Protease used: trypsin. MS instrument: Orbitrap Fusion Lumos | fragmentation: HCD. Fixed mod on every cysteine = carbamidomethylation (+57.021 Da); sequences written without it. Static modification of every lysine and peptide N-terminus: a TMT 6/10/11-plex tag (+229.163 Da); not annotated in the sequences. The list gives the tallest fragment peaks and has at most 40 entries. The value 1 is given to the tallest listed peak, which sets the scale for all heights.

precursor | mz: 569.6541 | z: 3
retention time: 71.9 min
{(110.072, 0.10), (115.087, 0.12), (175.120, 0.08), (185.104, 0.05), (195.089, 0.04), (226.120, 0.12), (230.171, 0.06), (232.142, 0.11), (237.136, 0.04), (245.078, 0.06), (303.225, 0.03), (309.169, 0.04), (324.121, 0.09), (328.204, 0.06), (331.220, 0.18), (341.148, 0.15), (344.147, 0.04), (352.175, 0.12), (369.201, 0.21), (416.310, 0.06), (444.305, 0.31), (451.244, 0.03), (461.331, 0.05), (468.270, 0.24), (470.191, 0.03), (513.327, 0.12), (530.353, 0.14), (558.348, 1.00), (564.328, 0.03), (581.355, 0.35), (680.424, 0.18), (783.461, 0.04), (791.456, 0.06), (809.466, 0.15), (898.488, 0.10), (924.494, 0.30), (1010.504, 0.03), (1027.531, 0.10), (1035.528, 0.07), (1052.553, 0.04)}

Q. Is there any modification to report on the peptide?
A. No, none.

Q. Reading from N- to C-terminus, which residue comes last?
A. Arginine [R].

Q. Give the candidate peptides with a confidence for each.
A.
* TLNPQDEVLVHGR (prob. 99%)

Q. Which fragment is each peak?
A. 110.072 (Imm-H), 175.120 (y1), 185.104 (y3++), 195.089 (int HG), 226.120 (int PQ), 230.171 (intact tag), 232.142 (y2), 237.136 (int VH), 245.078 (int DE), 303.225 (a1), 331.220 (b1), 341.148 (int PQD), 344.147 (int DEV), 352.175 (y3-NH3), 369.201 (y3), 416.310 (a2), 444.305 (b2), 451.244 (y4-NH3), 468.270 (y4), 470.191 (int PQDE), 530.353 (a3), 558.348 (b3), 564.328 (y5-NH3), 581.355 (y5), 680.424 (y6), 783.461 (b5), 791.456 (y7-H2O), 809.466 (y7), 898.488 (b6), 924.494 (y8), 1010.504 (b7-NH3), 1027.531 (b7), 1035.528 (y9-NH3), 1052.553 (y9)

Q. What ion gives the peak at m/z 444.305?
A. For m/z 444.305, the assignment is b2: the first 2 residues (TL), charge 1+.

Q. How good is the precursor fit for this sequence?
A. Calculated m/z: 569.6511; error: +5.3 ppm.